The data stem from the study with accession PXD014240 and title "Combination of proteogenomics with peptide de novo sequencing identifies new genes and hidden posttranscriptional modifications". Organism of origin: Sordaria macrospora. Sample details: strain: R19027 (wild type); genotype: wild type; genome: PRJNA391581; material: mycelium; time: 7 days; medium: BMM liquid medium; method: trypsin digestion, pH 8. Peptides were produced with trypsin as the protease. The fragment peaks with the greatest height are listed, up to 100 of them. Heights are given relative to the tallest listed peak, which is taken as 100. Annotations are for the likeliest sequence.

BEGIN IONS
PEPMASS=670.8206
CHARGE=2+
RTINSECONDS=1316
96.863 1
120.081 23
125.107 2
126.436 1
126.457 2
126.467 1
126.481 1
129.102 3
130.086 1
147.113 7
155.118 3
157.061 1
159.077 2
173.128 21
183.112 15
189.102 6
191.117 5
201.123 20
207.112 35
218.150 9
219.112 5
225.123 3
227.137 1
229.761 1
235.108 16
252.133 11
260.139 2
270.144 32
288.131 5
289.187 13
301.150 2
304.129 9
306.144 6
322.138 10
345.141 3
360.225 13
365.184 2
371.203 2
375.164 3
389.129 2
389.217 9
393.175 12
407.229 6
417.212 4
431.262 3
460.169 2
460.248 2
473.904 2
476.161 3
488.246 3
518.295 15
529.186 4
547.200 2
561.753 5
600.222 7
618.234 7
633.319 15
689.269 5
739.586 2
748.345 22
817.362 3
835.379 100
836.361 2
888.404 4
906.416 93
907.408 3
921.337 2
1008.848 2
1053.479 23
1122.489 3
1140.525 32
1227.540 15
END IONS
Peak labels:
147.11,y1
218.15,y2
289.19,y3
360.23,y4
431.26,y5
518.30,y6
633.32,y7
748.35,y8
835.38,y9
906.42,y10
1053.48,y11
1140.53,y12
1227.54,y13
201.12,b2
129.10,y1-H2O
130.09,y1-NH3
817.36,y9-H2O
888.40,y10-H2O
561.75,y12-H2O^2+
183.11,b2-H2O
270.14,b3-H2O
417.21,b4-H2O
488.25,b5-H2O
173.13,a2
159.08,int(AS)
191.12,int(FA-CO)
207.11,int(SF-CO)
219.11,int(FA)
235.11,int(SF)
301.15,int(SAAA)
304.13,int(SSF-H2O)
306.14,int(SFA)
322.14,int(SSF)
345.14,int(DSAA)
389.13,int(ASDD)
393.18,int(SSFA)
120.08,imm F
Candidate: LSSFASDDSAAAAK, high, 99%
Elemental formula: C56H89N15O23 | Intensity explained: 84% | Bonds covered: 13 of 13 | Measured neutral mass: 1339.627 Da